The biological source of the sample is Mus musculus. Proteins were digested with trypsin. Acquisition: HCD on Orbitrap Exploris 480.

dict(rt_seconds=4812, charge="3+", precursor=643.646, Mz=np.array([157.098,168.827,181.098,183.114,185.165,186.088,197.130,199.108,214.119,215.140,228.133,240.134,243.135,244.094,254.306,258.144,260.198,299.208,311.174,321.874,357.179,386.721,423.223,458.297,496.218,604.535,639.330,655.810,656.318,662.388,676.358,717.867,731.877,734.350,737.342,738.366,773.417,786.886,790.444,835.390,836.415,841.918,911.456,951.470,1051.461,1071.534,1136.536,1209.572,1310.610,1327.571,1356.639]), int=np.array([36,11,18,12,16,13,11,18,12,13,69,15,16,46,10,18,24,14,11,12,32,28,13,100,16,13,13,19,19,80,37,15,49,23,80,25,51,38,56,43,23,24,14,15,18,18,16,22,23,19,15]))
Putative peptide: GGELVYTDTEARDVFEK - 0.90
Modifications: none
Chemical formula: C84H129N21O31
Share of listed intensity explained: 26%
From protein: Plectin (Plec, Q9QXS1)
Residues: 3035-3051
Organism: Mus musculus
Measured neutral mass: 1927.916 Da
What each peak is: 423.223 is y3; 1209.572 is y10; 1310.610 is y11; 655.810 is y11++; 737.342 is y12++; 786.886 is y13++; 244.094 is b3; 357.179 is b4; 835.390 is b8; 258.144 is y2-H2O; 656.318 is y11++ isotope
Looks chimeric with: VGAVNADKHQSLGGQYGVQGFPTIK (4+, m/z 643.59): 157.098 is b2; 228.133 is b3; 260.198 is y2; 458.297 is y4; 662.388 is y6; 790.444 is y7